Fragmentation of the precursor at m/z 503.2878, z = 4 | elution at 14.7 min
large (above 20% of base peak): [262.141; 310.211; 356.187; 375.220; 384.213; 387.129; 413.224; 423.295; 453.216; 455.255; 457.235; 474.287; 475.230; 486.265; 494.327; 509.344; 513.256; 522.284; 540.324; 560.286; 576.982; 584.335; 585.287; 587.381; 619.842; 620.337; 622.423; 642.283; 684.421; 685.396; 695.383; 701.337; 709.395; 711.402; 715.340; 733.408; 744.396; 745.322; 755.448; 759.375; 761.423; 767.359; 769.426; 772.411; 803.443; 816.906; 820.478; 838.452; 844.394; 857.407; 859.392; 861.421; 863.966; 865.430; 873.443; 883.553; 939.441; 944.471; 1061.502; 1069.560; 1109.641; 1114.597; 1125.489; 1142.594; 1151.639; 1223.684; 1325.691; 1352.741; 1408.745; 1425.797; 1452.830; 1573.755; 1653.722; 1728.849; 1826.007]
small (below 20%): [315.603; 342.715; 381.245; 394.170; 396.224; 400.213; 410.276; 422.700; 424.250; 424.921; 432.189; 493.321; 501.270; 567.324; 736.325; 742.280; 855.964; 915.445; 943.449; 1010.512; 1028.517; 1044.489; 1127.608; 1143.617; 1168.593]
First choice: ALVGKDMANQVKAPLVLKD
Est. probability: 99%
Modified residues: none
Theoretical neutral mass: 2009.1343 Da
Matched intensity: 15%
Cleavages seen: 10 of 18
Source protein: Parkinson disease protein 7 homolog (Park7, Q99LX0)
Precursor neutral mass: 2009.122 Da
Peak annotations: 262.141 y2, 342.715 y6²⁺, 375.220 y3, 474.287 y4, 584.335 b6, 684.421 y6, 755.448 y7, 863.966 y16²⁺, 883.553 y8, 1010.512 b10-H2O, 1028.517 b10, 1826.007 y17

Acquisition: Origin (species): Mus musculus. Undigested sample; no protease applied. The experiment used timsTOF Pro as its mass spectrometer.